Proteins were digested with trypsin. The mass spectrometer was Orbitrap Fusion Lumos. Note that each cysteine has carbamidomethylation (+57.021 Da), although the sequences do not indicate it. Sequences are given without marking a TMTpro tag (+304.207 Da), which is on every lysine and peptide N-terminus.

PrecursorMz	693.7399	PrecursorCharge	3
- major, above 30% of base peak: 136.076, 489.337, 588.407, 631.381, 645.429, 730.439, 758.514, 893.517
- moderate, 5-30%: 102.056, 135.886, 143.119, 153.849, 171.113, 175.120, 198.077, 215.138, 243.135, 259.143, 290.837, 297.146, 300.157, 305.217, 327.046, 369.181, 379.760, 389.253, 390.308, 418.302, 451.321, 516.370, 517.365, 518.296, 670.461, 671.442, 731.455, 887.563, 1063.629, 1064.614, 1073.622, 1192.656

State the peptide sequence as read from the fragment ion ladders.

The precursor appears at m/z 693.7399 with charge 3+; its neutral mass is 2078.198 Da.

Series: y; read from: C-terminus; start: water plus a proton (19.018):
y1 175.120: +156.102 = R
y3 389.253: +214.133 = a gap that could be L/I + T
y4 518.296: +129.043 = E
y5 631.381: +113.085 = L/I
y7 893.517: +262.136 = a gap that could be V + Y
y9 1063.629: +170.112 = a gap that could be A + V, or G + L/I
y10 1192.656: +129.027 = E
Last y -> MH+ (whole peptide): 886.55 = an unresolved gap

Here is the b series, read from the N-terminus and starting from a proton (1.007):
b1 418.302: +417.295 = L/I with the terminal +304.21
b2 489.337: +71.035 = A
b3 588.407: +99.070 = V
b4 645.429: +57.022 = G
b5 758.514: +113.085 = L/I
b6 887.563: +129.049 = E
b8 1073.622: +186.059 = a gap that could be A + D, or E + G

Joining the ladders at b 1073.622 and y 1063.629: 57.04 = G
Joining the ladders at b 1073.622 and y 893.517: 113.07 = L/I

What the steps support is LAVGLEEGL<262.136>LE<214.133>R; they leave the rest open. I and L are not distinguished.

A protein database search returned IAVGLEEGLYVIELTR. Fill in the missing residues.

YV weighs 262.132, for the gap of 262.136.
LT weighs 214.132, for the gap of 214.133.
Peptide mass: 2078.195 Da (calculated).

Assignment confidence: 99%
Identified fragments: 102.056 [E immonium]; 136.076 [Y immonium]; 143.119 [internal-AV-CO]; 171.113 [internal-AV]; 175.120 [y1]; 215.138 [internal-LT]; 243.135 [internal-LE]; 259.143 [y2-NH3]; 300.157 [internal-GLE]; 305.217 [tag ion]; 389.253 [y3]; 390.308 [a1]; 418.302 [b1]; 489.337 [b2]; 518.296 [y4]; 588.407 [b3]; 631.381 [y5]; 645.429 [b4]; 758.514 [b5]; 887.563 [b6]; 893.517 [y7]; 1063.629 [y9]; 1073.622 [b8]; 1192.656 [y10]